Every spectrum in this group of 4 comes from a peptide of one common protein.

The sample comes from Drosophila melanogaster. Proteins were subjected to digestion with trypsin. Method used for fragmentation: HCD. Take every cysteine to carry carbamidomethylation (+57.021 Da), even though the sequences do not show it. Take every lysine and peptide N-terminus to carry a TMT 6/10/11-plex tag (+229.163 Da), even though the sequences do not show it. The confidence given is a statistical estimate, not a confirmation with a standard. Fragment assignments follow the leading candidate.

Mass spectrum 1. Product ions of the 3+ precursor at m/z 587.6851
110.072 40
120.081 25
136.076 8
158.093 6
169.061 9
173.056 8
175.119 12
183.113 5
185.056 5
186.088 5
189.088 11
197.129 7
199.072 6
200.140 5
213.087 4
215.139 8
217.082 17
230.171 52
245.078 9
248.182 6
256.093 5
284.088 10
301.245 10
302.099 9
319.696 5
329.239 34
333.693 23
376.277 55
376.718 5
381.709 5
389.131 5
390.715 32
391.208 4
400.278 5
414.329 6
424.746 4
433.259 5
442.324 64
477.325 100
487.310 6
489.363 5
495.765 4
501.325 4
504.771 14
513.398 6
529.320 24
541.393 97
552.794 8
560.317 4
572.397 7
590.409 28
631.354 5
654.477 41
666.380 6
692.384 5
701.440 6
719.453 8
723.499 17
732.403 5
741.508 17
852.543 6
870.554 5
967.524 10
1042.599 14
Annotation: 376.277 is y1; 477.325 is y2; 590.409 is y3; 719.453 is y4; 329.239 is b1; 442.324 is b2; 541.393 is b3; 654.477 is b4; 741.508 is b5; 870.554 is b6; 1042.599 is b8; 572.397 is y3-H2O; 701.440 is y4-H2O; 723.499 is b5-H2O; 852.543 is b6-H2O; 301.245 is a1; 414.329 is a2; 513.398 is a3; 173.056 is int GD; 189.088 is int SE-CO; 197.129 is int LT-H2O; 199.072 is int SE-H2O; 215.139 is int LT; 217.082 is int SE; 245.078 is int DE; 284.088 is int EGD-H2O; 302.099 is int EGD; 389.131 is int SEGD; 230.171 is cleaved tag
Best match: VIVISEGDELTK, probability 0.99

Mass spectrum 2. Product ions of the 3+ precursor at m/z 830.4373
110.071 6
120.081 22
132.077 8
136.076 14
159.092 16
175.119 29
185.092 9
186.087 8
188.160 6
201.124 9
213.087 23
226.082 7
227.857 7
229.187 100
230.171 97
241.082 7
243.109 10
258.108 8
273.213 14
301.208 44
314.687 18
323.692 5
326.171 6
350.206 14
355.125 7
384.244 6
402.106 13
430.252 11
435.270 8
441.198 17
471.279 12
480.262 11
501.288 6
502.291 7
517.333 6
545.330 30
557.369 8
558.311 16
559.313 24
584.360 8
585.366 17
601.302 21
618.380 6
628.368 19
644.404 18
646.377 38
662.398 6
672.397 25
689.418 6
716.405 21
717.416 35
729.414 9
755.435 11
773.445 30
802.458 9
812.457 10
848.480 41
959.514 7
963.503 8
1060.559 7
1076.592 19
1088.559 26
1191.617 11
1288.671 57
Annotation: 175.119 is y1; 435.270 is y3; 662.398 is y5; 848.480 is y6; 963.503 is y7; 1076.592 is y8; 1191.617 is y9; 1288.671 is y10; 301.208 is b1; 545.330 is b3; 646.377 is b4; 717.416 is b5; 959.514 is b7; 1088.559 is b8; 628.368 is b4-H2O; 273.213 is a1; 517.333 is a3; 618.380 is a4; 689.418 is a5; 1060.559 is a8; 326.171 is int IPD; 441.198 is int PDLD; 120.081 is immonium F; 159.092 is immonium W; 230.171 is cleaved tag
Best match: APFTANQEIPDLDWQVFLR, probability 0.99

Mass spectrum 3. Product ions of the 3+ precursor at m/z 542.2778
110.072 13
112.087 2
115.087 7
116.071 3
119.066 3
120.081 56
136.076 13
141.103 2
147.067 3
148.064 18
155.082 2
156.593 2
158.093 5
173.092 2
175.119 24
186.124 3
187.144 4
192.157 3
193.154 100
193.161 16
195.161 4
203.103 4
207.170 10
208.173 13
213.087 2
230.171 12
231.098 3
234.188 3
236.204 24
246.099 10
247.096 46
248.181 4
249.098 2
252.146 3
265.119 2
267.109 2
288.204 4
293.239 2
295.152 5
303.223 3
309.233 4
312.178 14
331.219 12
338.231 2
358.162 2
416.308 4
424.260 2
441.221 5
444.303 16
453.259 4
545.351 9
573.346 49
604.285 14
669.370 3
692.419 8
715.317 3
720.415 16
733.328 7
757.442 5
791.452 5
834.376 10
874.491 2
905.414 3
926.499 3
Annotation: 175.119 is y1; 312.178 is y2; 156.593 is y2^2; 441.221 is y3; 604.285 is y4; 733.328 is y5; 834.376 is y6; 905.414 is y7; 331.219 is b1; 444.303 is b2; 573.346 is b3; 720.415 is b4; 791.452 is b5; 158.093 is y1-NH3; 295.152 is y2-NH3; 715.317 is y5-H2O; 358.162 is y5-H2O^2; 874.491 is b6-H2O; 303.223 is a1; 416.308 is a2; 545.351 is a3; 692.419 is a4; 155.082 is int AT-H2O; 173.092 is int AT; 203.103 is int TE-CO; 213.087 is int TE-H2O; 231.098 is int TE; 249.098 is int EH-H2O; 267.109 is int EH; 110.072 is immonium H; 112.087 is immonium R-NH3; 120.081 is immonium F; 136.076 is immonium Y; 230.171 is cleaved tag
Best match: TLEFATEYEHR, probability 0.99

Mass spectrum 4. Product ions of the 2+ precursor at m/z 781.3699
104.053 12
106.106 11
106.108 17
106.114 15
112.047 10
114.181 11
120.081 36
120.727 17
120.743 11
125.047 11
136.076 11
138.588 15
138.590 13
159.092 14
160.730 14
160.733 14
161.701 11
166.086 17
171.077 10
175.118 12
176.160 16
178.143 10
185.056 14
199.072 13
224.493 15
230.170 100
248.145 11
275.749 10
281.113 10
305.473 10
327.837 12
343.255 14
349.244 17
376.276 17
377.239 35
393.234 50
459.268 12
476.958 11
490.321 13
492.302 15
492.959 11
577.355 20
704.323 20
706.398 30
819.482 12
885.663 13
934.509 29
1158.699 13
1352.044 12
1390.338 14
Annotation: 166.086 is y1; 281.113 is y2; 377.239 is b1; 490.321 is b2; 577.355 is b3; 706.398 is b4; 819.482 is b5; 934.509 is b6; 349.244 is a1; 104.053 is immonium M; 120.081 is immonium F; 230.170 is cleaved tag
Best match: FLSELDMTDDF, probability 0.99

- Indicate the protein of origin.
  Replication factor C subunit 3 (RfC38, Q7KLW6).

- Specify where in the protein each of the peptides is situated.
  VIVISEGDELTK (170-181), APFTANQEIPDLDWQVFLR (277-295), TLEFATEYEHR (350-360), FLSELDMTDDF (385-395).

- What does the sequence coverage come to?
  53 of 395 residues; coverage 13%.